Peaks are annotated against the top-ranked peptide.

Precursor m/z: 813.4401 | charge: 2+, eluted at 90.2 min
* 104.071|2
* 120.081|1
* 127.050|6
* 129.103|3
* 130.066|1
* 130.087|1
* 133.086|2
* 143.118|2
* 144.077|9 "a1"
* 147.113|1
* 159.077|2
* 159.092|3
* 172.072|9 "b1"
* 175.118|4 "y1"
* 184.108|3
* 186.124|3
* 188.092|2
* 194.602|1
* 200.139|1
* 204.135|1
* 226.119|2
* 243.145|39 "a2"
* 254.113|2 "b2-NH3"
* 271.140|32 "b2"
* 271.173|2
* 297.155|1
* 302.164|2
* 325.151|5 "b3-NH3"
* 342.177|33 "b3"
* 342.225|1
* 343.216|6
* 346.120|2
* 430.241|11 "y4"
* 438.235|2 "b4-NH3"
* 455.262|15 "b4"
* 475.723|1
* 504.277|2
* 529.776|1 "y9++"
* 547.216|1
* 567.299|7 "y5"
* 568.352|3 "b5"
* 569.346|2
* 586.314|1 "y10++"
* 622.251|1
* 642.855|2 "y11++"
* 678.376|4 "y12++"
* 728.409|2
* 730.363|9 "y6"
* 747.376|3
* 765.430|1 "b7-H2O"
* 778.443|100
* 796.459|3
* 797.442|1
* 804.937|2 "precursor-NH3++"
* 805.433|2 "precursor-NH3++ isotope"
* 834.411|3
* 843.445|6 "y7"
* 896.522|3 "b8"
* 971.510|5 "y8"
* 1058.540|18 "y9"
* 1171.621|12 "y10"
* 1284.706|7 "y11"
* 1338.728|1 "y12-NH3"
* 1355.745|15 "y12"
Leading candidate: (+57.02)-NVALLSQLYHSPAR 85%; else something unlisted 15%
Modified residues: carbamidomethylation on the N-terminus
Calculated mass: 1624.8685 Da
Precursor error: -1.8 ppm
Share of listed intensity explained: 60%
Protein's organism: Homo sapiens
Order not shown by the fragments: S11-A13

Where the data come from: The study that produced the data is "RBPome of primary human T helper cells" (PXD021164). Material from Homo sapiens was analysed. The study maps RNA-binding proteins (the RBPome) of primary T helper cells by UV crosslinking followed by oligo-dT RNA interactome capture and orthogonal organic phase separation. This human RNA interactome capture subset compares UV-crosslinked with non-crosslinked CD4+ T cell blasts cultured under TH0 conditions from separate donors, plus one induced regulatory T cell sample. Conditions of this sample: material: CD4+ T helper cells (TH0 culture); treatment: UV crosslinking; extract: oligo-dT RNA interactome capture eluate, RNase treated. Proteins were cut into peptides with trypsin. The peptide ions were fragmented by HCD; the mass spectrometer was Q Exactive HF.